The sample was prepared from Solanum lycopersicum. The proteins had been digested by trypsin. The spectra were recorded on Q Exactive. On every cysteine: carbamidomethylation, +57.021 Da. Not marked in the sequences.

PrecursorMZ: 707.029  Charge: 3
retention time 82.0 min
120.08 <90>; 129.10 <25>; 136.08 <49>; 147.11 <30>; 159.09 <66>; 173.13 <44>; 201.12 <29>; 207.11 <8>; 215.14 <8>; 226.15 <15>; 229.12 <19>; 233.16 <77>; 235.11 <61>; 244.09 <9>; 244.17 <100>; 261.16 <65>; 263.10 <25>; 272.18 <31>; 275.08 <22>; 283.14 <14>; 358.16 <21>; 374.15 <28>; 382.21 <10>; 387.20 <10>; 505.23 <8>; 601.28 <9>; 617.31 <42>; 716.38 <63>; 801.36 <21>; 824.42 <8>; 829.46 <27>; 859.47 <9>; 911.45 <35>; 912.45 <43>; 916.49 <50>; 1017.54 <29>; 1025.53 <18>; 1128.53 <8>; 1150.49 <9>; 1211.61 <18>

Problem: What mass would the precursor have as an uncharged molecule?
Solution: Result 2118.065 Da; calc: (m/z − 1.00728) × 3.

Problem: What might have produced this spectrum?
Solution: IFVEELGANETSLVNCVPK (0.99)

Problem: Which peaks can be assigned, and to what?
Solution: F immonium = 120.08, y1-H2O = 129.10, y1 = 147.11, internal SL-CO = 173.13, internal SL = 201.12, y2-H2O = 226.15, internal VE = 229.12, a2 = 233.16, internal NE = 244.09, y2 = 244.17, b2 = 261.16, internal NC = 275.08, internal VEE = 358.16, internal VNC = 374.15, internal FVEE = 505.23, y5 = 617.31, y6 = 716.38, y7 = 829.46, y8 = 916.49, y9 = 1017.54

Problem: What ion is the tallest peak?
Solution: m/z 244.17 = y2; the last 2 residues (PK), charge 1+.